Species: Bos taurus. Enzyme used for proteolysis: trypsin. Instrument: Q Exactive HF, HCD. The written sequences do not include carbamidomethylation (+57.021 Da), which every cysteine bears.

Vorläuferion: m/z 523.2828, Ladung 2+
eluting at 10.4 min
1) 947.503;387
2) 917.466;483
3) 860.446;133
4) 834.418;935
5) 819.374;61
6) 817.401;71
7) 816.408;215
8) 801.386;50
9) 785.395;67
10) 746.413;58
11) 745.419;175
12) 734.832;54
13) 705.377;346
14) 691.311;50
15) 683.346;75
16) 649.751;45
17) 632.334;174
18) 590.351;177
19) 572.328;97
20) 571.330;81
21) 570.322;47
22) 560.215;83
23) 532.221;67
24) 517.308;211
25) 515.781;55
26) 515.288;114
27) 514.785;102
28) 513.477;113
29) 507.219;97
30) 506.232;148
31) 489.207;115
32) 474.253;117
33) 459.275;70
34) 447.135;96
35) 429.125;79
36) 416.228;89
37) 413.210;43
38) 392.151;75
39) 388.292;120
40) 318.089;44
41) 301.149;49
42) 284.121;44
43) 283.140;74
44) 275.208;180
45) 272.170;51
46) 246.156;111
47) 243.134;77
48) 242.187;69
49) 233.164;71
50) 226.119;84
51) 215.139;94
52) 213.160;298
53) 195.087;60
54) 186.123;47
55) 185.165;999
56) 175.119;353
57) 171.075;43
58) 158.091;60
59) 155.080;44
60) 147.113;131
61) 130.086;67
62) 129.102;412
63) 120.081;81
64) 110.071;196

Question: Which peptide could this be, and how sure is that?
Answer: KGDLDATAVR (99%)

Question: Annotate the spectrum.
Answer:
y1: 175.119
y5: 517.308
y6: 632.334
y7: 745.419
y8: 860.446
y9: 917.466
b2: 186.123
b3: 301.149
y1-NH3: 158.091
b3-H2O: 283.140
b3-NH3: 284.121